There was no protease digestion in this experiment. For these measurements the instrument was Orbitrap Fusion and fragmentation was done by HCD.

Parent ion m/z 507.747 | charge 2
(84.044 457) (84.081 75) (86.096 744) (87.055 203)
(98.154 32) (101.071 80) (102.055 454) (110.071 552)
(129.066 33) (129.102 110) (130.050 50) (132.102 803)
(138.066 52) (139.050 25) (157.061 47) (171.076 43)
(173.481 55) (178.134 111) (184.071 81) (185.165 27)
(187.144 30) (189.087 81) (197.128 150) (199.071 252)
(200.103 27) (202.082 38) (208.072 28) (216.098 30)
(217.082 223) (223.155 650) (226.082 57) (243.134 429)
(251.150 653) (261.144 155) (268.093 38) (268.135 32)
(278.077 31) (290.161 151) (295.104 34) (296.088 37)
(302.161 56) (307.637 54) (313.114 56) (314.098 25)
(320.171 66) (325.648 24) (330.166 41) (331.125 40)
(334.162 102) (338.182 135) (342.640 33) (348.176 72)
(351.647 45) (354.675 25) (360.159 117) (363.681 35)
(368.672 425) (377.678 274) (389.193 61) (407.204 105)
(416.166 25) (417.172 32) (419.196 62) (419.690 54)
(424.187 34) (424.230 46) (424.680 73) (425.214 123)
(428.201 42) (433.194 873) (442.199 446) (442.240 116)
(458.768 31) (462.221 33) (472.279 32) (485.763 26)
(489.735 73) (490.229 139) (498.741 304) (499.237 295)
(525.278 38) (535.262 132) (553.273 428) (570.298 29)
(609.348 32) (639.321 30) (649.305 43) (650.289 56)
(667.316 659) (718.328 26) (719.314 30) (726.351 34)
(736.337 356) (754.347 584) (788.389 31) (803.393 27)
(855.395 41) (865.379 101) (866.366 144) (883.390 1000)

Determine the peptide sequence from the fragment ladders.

Given a precursor m/z of 507.747 and a charge of 2+, the neutral mass equals 1013.479 Da.

y ions read from the C-terminal end; the starting point is water plus a proton (19.018):
y1 132.102: +113.084 = L/I
y2 261.144: +129.042 = E
y3 348.176: +87.032 = S
y4 462.221: +114.045 = N
Difference between MH+ and the last y ion: 552.27 = a stretch that the mass alone does not identify

With a proton (1.007) as the starting point, the b ladder from the N-terminus reads:
b2 251.150: +250.143 = maybe H + L/I; order not shown
b3 338.182: +87.032 = S
b4 425.214: +87.032 = S
b5 553.273: +128.059 = Q
b6 667.316: +114.043 = N
b7 754.347: +87.031 = S
b8 883.390: +129.043 = E
From the last b ion to the whole peptide (MH+ - H2O): 113.09 = L/I

The steps fix [250.143 Da]SSQNSEL, where a mass stands for residues that they leave open. L stands for leucine or isoleucine, which have the same mass.

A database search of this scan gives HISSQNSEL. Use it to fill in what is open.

HI weighs 250.143, for the gap of 250.143.
Its calculated mass is 1013.478 Da, and the precursor gives 1013.479.

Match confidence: confident, 99%
Marked peaks: 883.390 [b8]; 433.194 [b8-H2O++]; 132.102 [y1]; 86.096 [imm L/I]; 667.316 [b6]; 251.150 [b2]; 223.155 [a2]; 754.347 [b7]; 110.071 [imm H]; 84.044 [imm E-H2O]; 102.055 [imm E]; 442.199 [b8++]; 243.134 [y2-H2O]; 553.273 [b5]; 368.672 [b7-H2O++]; 736.337 [b7-H2O]; 498.741 [precursor-H2O++]; 499.237 [precursor-NH3++]; 377.678 [b7++]; 199.071 [internal-SE-H2O]; 217.082 [internal-SE]; 87.055 [imm N]; 261.144 [y2]; 866.366 [b8-NH3]; 338.182 [b3]; 535.262 [b5-H2O]; 425.214 [b4]; 407.204 [b4-H2O]; 334.162 [b6++]; 865.379 [b8-H2O]; 184.071 [internal-NS-H2O]; 189.087 [internal-SE-CO]; 101.071 [imm Q]; 348.176 [y3]; 320.171 [b3-H2O]; 313.114 [internal-NSE-H2O]; 650.289 [b6-NH3]; 649.305 [b6-H2O]; 330.166 [y3-H2O]; 855.395 [a8]; 331.125 [internal-NSE]; 525.278 [a5]; 202.082 [internal-NS]; 726.351 [a7]; 462.221 [y4]; 417.172 [internal-SSQN]; 268.135 [b5-H2O++]; 216.098 [internal-SQ]; 639.321 [a6]; 325.648 [b6-NH3++]